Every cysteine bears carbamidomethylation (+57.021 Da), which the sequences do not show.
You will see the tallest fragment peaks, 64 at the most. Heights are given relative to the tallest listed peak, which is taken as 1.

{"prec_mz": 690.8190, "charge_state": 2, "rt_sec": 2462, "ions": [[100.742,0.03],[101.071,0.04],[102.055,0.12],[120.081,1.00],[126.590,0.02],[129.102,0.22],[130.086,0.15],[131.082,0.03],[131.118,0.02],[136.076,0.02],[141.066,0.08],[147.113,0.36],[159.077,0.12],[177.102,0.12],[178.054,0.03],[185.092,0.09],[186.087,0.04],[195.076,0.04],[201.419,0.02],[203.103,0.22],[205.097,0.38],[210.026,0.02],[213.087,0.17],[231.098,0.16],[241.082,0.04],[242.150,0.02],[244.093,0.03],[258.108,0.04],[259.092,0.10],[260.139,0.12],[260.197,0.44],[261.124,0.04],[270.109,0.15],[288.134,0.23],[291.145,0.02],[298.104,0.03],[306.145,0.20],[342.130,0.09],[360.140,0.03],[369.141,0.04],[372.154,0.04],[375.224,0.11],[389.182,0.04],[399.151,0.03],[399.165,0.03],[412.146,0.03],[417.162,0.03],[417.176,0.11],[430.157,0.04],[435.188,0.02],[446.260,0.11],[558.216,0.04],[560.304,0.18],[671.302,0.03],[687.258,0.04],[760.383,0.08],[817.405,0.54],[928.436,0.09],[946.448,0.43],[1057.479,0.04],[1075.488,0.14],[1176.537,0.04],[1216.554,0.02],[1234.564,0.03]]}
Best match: FGTEEGAENADIK, near certain, 99%
Molecular formula: C58H89N15O24
Mass error: +2.1 ppm
Explained intensity: 85%
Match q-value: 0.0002
Precursor neutral mass: 1379.623 Da
Residues the ladder does not order: F1-G2, A7-E8
Annotation:
mz,ion
147.113,y1+
260.197,y2+
375.224,y3+
446.260,y4+
560.304,y5+
760.383,y7+
817.405,y8+
946.448,y9+
1075.488,y10+
1176.537,y11+
205.097,b2+
306.145,b3+
435.188,b4+
129.102,y1-H2O+
130.086,y1-NH3+
928.436,y9-H2O+
1057.479,y10-H2O+
288.134,b3-H2O+
417.176,b4-H2O+
177.102,a2+
131.082,GT-CO internal
141.066,GT-H2O internal
159.077,GT internal
186.087,NA internal
203.103,TE-CO internal
213.087,TE-H2O internal
231.098,TE internal
241.082,EE-H2O internal
244.093,EN internal
258.108,EGA internal
259.092,EE internal
342.130,TEE-H2O internal
360.140,TEE internal
372.154,GAEN internal
417.162,GTEE internal
430.157,ENAD internal
102.055,imm. E
120.081,imm. F

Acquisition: The protease used was trypsin. The instrument was Q Exactive.